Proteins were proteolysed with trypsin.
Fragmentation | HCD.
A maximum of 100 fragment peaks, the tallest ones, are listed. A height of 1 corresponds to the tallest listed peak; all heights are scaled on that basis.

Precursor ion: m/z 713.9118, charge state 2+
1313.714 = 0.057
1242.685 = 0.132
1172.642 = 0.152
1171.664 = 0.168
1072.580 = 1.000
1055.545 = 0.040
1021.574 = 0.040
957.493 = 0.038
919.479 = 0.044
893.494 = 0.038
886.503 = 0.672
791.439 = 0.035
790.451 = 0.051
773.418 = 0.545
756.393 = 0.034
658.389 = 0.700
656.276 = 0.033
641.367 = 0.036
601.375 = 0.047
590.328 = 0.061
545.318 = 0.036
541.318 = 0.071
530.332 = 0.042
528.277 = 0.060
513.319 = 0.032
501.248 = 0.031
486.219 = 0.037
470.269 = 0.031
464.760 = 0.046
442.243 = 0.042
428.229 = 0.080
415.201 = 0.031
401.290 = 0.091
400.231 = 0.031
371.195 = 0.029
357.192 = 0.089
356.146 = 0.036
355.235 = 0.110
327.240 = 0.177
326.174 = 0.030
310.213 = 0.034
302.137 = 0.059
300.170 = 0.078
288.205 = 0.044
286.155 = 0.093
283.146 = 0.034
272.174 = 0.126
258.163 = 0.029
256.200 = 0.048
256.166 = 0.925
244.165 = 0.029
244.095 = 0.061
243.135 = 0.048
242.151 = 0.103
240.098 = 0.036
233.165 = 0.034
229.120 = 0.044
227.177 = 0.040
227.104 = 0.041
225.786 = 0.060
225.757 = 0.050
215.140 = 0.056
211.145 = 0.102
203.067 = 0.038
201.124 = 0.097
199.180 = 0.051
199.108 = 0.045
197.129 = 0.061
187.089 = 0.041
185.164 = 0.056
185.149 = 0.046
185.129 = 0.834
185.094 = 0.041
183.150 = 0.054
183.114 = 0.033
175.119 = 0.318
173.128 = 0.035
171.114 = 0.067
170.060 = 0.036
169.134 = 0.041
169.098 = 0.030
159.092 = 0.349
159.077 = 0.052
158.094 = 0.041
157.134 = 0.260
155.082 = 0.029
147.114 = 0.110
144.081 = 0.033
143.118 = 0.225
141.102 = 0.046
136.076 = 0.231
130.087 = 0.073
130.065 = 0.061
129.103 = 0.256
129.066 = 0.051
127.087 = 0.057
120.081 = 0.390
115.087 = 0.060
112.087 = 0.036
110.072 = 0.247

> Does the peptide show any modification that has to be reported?
None to report.

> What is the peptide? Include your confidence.
IAAVWLDGAELLR - 90%

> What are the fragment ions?
y1 (175.119), y2 (288.205), y3 (401.290), y4 (530.332), y5 (601.375), y6 (658.389), y7 (773.418), y8 (886.503), y9 (1072.580), y10 (1171.664), y11 (1242.685), y12 (1313.714), b2 (185.129), b3 (256.166), b4 (355.235), b5 (541.318), y1-NH3 (158.094), y6-NH3 (641.367), y7-NH3 (756.393), y9-NH3 (1055.545), y9-NH3 2+ (528.277), a2 (157.134), a4 (327.240), a5 (513.319), internal GA (129.066), internal AV-CO (143.118), internal AV (171.114), internal LL-CO (199.180), internal LD-CO (201.124), internal EL-CO (215.140), internal LL (227.177), internal LD (229.120), internal AAV (242.151), internal EL (243.135), internal DGA (244.095), internal VW-CO (258.163), internal WL-CO (272.174), internal VW (286.155), internal WL (300.170), internal AVW (357.192), internal GAEL (371.195), internal WLD (415.201), internal AAVW (428.229), imm(R-NH3) (112.087), imm(W) (159.092)